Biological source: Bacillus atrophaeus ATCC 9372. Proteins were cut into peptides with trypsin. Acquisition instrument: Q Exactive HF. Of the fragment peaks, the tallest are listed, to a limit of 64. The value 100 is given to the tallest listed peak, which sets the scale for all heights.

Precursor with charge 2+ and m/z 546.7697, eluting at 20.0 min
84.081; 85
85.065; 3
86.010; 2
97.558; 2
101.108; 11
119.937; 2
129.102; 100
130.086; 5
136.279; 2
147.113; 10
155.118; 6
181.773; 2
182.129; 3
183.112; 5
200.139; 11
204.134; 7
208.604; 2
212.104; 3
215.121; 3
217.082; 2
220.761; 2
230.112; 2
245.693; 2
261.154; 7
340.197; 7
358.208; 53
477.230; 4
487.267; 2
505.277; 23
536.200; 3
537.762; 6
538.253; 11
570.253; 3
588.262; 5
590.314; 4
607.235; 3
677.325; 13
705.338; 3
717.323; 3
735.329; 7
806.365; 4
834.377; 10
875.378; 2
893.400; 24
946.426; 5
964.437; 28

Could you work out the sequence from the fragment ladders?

The precursor appears at m/z 546.7697 with charge 2+; its neutral mass is 1091.525 Da.

y series, C-terminal end first, starting from the mass of water plus a proton (19.018):
y1 147.113: +128.095 = K
y2 204.134: +57.021 = G
y3 261.154: +57.020 = G
y4 358.208: +97.054 = P
y5 505.277: +147.069 = F
y7 677.325: +172.048 = a gap that could be D + G
y8 806.365: +129.040 = E
y9 893.400: +87.035 = S
y10 964.437: +71.037 = A
From the final y ion to the full peptide (MH+): 128.10 = K

b ladder, read from the N-terminal end, beginning with a proton (1.007):
b2 200.139: +199.132 = a gap that could be A + K
b ion 588.262: +388.123 = a gap, not read here
b ion 735.329: +147.067 = F
b ion 946.426: +211.097 = a gap that could be N + P
Subtracting water and the last b ion from MH+: 128.10 = K

Putting the steps together: KASE(172.048 Da)FPGGK. This is not a full sequence.

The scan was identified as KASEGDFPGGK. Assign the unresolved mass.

172.048 Da is GD, whose residues add up to 172.048.
Peptide mass: 1091.525 Da (calculated).

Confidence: 0.99
Explained peaks:
ion	m/z
y1	147.113
y2	204.134
y3	261.154
y4	358.208
y5	505.277
y7	677.325
y8	806.365
y9	893.400
y10	964.437
b2	200.139
b6	588.262
b7	735.329
b10	946.426
y1-H2O	129.102
y1-NH3	130.086
y4-H2O	340.197
b2-H2O	182.129
b2-NH3	183.112
b6-H2O	570.253
b7-H2O	717.323
a1	101.108
prec-H2O²⁺	537.762
prec-NH3²⁺	538.253
internal-PGG	212.104
internal-SE	217.082
imm(K-NH3)	84.081